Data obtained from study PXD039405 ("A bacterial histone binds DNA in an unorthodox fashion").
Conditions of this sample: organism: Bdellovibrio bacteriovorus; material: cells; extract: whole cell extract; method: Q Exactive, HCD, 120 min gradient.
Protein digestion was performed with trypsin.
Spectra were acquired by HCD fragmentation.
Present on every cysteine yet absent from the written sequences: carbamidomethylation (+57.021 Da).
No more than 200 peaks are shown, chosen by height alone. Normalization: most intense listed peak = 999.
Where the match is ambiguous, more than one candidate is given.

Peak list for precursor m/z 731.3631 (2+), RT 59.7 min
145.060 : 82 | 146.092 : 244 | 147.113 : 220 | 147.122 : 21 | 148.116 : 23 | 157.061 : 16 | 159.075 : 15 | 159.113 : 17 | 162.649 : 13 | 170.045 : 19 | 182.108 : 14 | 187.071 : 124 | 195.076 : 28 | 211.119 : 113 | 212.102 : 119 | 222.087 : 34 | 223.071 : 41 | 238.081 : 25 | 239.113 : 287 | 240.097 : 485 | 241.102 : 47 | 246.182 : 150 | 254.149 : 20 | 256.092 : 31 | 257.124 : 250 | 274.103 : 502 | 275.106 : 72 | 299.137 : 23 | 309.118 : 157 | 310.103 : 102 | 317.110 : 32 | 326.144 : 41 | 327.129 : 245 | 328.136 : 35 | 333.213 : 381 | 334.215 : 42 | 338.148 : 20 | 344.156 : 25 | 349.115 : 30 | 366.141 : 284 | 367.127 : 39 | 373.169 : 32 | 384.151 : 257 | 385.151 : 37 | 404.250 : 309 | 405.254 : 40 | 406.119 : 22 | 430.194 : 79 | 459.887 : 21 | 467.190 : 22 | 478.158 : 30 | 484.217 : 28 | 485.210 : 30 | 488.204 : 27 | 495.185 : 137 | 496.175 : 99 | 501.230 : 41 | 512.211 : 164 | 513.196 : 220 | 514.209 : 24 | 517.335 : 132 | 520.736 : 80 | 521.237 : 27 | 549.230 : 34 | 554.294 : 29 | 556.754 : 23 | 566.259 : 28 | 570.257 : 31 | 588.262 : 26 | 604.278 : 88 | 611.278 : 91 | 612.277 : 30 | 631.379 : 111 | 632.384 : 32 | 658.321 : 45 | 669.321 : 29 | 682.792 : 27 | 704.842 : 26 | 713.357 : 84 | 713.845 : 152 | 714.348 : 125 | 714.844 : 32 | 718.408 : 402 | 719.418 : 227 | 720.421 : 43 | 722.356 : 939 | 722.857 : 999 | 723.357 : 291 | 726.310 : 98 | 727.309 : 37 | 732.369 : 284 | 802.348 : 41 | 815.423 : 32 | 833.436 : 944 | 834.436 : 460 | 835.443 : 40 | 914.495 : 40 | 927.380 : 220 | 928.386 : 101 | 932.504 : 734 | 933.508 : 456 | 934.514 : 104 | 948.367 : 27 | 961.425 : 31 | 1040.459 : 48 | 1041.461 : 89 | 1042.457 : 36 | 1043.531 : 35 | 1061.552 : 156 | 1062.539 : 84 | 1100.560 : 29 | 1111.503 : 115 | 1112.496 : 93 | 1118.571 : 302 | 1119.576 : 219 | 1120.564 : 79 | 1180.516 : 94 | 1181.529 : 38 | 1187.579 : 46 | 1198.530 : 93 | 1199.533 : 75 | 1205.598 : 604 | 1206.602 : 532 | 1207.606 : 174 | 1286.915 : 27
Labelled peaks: {"147.113": "y1 +K", "246.182": "y2 +V", "333.213": "y3 +S", "404.250": "y4 +A", "517.335": "y5 +L", "631.379": "y6 +N", "718.408": "y7 +S", "833.436": "y8 +D", "932.504": "y9 +V", "1061.552": "y10 +E", "1118.571": "y11 +G", "1205.598": "y12 +S", "257.124": "b2 +QQ", "344.156": "b3 +S", "815.423": "y8-H2O", "914.495": "y9-H2O", "1043.531": "y10-H2O", "1100.560": "y11-H2O", "1187.579": "y12-H2O", "658.321": "y13-H2O++", "239.113": "b2-H2O", "240.097": "b2-NH3", "326.144": "b3-H2O", "327.129": "b3-NH3", "384.151": "b4-NH3", "512.211": "b5-H2O", "513.196": "b5-NH3", "611.278": "b6-H2O", "726.310": "b7-H2O", "927.380": "b9-H2O", "1040.459": "b10-H2O", "1111.503": "b11-H2O", "1198.530": "b12-H2O", "722.356": "prec-H2O++", "145.060": "int SG", "159.075": "int AS", "187.071": "int GE", "256.092": "int SGE-H2O", "274.103": "int SGE", "317.110": "int DSN", "373.169": "int SGEV", "430.194": "int DSNL", "148.116": "y1 isotope", "241.102": "b2-NH3 isotope", "275.106": "int SGE isotope", "328.136": "b3-NH3 isotope", "334.215": "y3 isotope", "405.254": "y4 isotope", "612.277": "b6-H2O isotope", "632.384": "y6 isotope", "719.418": "y7 isotope", "720.421": "y7 2nd isotope", "722.857": "prec-H2O++ isotope", "723.357": "prec-H2O++ 2nd isotope", "727.309": "b7-H2O isotope", "834.436": "y8 isotope", "835.443": "y8 2nd isotope", "928.386": "b9-H2O isotope", "933.508": "y9 isotope", "934.514": "y9 2nd isotope", "1119.576": "y11 isotope", "1199.533": "b12-H2O isotope", "1206.602": "y12 isotope", "1207.606": "y12 2nd isotope"}
Match: QQSGEVDSNLASVK [99%]
Elemental formula: C59H100N18O25
Calculated mass: 1460.7107 Da
Error: +0.6 ppm
Intensity explained: 78%
From protein: Outer membrane protein beta-barrel domain-containing protein (B9G79_16855, A0A1Z3NCF5)
Position in protein: 41-54
Taxon: Bdellovibrio bacteriovorus
Measured neutral mass: 1460.712 Da
Order not shown by the fragments: none